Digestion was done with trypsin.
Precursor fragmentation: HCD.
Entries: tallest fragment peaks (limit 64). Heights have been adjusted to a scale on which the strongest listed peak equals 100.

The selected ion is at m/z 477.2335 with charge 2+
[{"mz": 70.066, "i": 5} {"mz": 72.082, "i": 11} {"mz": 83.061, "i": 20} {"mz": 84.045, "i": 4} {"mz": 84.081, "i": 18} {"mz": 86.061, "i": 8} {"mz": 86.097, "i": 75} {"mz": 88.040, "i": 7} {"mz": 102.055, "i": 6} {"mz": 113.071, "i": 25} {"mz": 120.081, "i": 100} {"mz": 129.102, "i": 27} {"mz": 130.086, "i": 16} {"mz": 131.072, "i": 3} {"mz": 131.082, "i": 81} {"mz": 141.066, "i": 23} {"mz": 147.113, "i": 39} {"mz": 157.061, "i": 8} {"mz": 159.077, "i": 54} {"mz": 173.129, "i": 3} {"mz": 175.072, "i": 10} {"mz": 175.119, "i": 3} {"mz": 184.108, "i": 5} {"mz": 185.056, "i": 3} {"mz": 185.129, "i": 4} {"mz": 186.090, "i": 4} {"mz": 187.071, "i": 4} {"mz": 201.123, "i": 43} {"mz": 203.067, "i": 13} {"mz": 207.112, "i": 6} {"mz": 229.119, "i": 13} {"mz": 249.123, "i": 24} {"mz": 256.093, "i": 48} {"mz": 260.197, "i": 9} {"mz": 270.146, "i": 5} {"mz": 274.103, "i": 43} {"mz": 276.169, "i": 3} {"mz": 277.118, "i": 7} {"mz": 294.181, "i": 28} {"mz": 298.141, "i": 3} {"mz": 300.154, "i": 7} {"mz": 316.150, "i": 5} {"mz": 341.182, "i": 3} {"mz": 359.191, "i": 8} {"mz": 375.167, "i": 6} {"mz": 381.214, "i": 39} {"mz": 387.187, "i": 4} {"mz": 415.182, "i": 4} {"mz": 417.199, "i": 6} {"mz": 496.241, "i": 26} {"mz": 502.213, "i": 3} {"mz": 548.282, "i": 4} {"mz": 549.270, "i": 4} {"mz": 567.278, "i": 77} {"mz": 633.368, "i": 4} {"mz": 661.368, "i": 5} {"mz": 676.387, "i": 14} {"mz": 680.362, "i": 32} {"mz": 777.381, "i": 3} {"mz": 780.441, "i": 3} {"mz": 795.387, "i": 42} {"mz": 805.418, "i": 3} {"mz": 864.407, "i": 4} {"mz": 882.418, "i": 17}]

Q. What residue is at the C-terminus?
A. Residue: lysine (K).

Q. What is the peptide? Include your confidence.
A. ASDIADSFK, secure, 99%

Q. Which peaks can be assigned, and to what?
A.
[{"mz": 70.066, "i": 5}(unassigned) {"mz": 72.082, "i": 11}(unassigned) {"mz": 83.061, "i": 20}(unassigned) {"mz": 84.045, "i": 4}(unassigned) {"mz": 84.081, "i": 18}(imm K-NH3) {"mz": 86.061, "i": 8}(unassigned) {"mz": 86.097, "i": 75}(imm L/I) {"mz": 88.040, "i": 7}(imm D) {"mz": 102.055, "i": 6}(unassigned) {"mz": 113.071, "i": 25}(unassigned) {"mz": 120.081, "i": 100}(imm F) {"mz": 129.102, "i": 27}(y1-H2O) {"mz": 130.086, "i": 16}(y1-NH3) {"mz": 131.072, "i": 3}(unassigned) {"mz": 131.082, "i": 81}(a2) {"mz": 141.066, "i": 23}(b2-H2O) {"mz": 147.113, "i": 39}(y1) {"mz": 157.061, "i": 8}(unassigned) {"mz": 159.077, "i": 54}(b2) {"mz": 173.129, "i": 3}(unassigned) {"mz": 175.072, "i": 10}(int(SD-CO)) {"mz": 175.119, "i": 3}(unassigned) {"mz": 184.108, "i": 5}(unassigned) {"mz": 185.056, "i": 3}(int(SD-H2O)) {"mz": 185.129, "i": 4}(int(IA)) {"mz": 186.090, "i": 4}(unassigned) {"mz": 187.071, "i": 4}(int(AD)) {"mz": 201.123, "i": 43}(int(DI-CO)) {"mz": 203.067, "i": 13}(int(SD)) {"mz": 207.112, "i": 6}(unassigned) {"mz": 229.119, "i": 13}(int(DI)) {"mz": 249.123, "i": 24}(unassigned) {"mz": 256.093, "i": 48}(b3-H2O) {"mz": 260.197, "i": 9}(unassigned) {"mz": 270.146, "i": 5}(unassigned) {"mz": 274.103, "i": 43}(b3) {"mz": 276.169, "i": 3}(y2-H2O) {"mz": 277.118, "i": 7}(unassigned) {"mz": 294.181, "i": 28}(y2) {"mz": 298.141, "i": 3}(int(SDI-H2O)) {"mz": 300.154, "i": 7}(int(DIA)) {"mz": 316.150, "i": 5}(int(SDI)) {"mz": 341.182, "i": 3}(unassigned) {"mz": 359.191, "i": 8}(a4) {"mz": 375.167, "i": 6}(unassigned) {"mz": 381.214, "i": 39}(y3) {"mz": 387.187, "i": 4}(b4) {"mz": 415.182, "i": 4}(int(DIAD)) {"mz": 417.199, "i": 6}(unassigned) {"mz": 496.241, "i": 26}(y4) {"mz": 502.213, "i": 3}(unassigned) {"mz": 548.282, "i": 4}(unassigned) {"mz": 549.270, "i": 4}(y5-H2O) {"mz": 567.278, "i": 77}(y5) {"mz": 633.368, "i": 4}(unassigned) {"mz": 661.368, "i": 5}(unassigned) {"mz": 676.387, "i": 14}(unassigned) {"mz": 680.362, "i": 32}(y6) {"mz": 777.381, "i": 3}(y7-H2O) {"mz": 780.441, "i": 3}(unassigned) {"mz": 795.387, "i": 42}(y7) {"mz": 805.418, "i": 3}(unassigned) {"mz": 864.407, "i": 4}(y8-H2O) {"mz": 882.418, "i": 17}(y8)]

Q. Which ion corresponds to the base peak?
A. The m/z 120.081 peak is imm F, meaning the immonium ion of phenylalanine.

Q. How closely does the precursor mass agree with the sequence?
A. Calculated m/z 477.2324 implies an error of +2.4 ppm.

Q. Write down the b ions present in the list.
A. b2, b3 and b4.